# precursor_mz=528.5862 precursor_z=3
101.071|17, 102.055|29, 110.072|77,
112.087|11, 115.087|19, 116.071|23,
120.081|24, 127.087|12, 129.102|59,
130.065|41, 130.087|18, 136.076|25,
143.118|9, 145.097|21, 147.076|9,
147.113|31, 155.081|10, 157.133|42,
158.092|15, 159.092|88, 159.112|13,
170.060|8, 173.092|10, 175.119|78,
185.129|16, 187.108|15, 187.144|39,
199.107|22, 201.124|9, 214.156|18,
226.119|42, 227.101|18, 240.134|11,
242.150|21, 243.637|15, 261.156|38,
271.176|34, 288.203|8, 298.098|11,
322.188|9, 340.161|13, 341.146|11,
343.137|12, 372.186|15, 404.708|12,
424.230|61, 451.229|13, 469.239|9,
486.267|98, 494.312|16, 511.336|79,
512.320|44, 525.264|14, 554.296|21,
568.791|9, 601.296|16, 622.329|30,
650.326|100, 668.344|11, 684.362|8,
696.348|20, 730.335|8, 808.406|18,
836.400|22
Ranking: {"EGVRPEWEDPQNK": 0.99}
Modifications: none
Formula: C68H102N20O24
Calculated mass: 1582.7376 Da
Share of listed intensity explained: 40%
Backbone bonds with an ion: 6 of 12
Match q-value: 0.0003
Precursor neutral mass: 1582.737 Da
Order taken from the database: E1-E6, P10-Q11
Peak annotations:
101.071|17 (imm Q), 102.055|29 (a1), 110.072|77 (none),
112.087|11 (imm R-NH3), 115.087|19 (none), 116.071|23 (none),
120.081|24 (none), 127.087|12 (none), 129.102|59 (y1-H2O),
130.065|41 (none), 130.087|18 (y1-NH3), 136.076|25 (none),
143.118|9 (none), 145.097|21 (none), 147.076|9 (none),
147.113|31 (y1), 155.081|10 (none), 157.133|42 (none),
158.092|15 (none), 159.092|88 (imm W), 159.112|13 (none),
170.060|8 (none), 173.092|10 (none), 175.119|78 (none),
185.129|16 (none), 187.108|15 (none), 187.144|39 (none),
199.107|22 (none), 201.124|9 (none), 214.156|18 (none),
226.119|42 (none), 227.101|18 (none), 240.134|11 (none),
242.150|21 (none), 243.637|15 (y4++), 261.156|38 (y2),
271.176|34 (none), 288.203|8 (none), 298.098|11 (none),
322.188|9 (none), 340.161|13 (PQN internal), 341.146|11 (DPQ internal),
343.137|12 (none), 372.186|15 (y3-NH3), 404.708|12 (none),
424.230|61 (b4-H2O), 451.229|13 (none), 469.239|9 (y4-NH3),
486.267|98 (y4), 494.312|16 (none), 511.336|79 (none),
512.320|44 (none), 525.264|14 (none), 554.296|21 (none),
568.791|9 (none), 601.296|16 (y5), 622.329|30 (none),
650.326|100 (b6-H2O), 668.344|11 (b6), 684.362|8 (none),
696.348|20 (none), 730.335|8 (y6), 808.406|18 (none),
836.400|22 (b7-H2O)

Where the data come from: The specimen is from Neurospora crassa. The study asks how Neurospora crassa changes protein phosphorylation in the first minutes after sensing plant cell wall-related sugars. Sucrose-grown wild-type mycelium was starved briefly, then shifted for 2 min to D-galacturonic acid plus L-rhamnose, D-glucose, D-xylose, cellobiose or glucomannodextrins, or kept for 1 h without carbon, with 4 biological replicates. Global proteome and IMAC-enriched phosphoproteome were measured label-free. The protease here was trypsin. Acquisition was done on Q Exactive.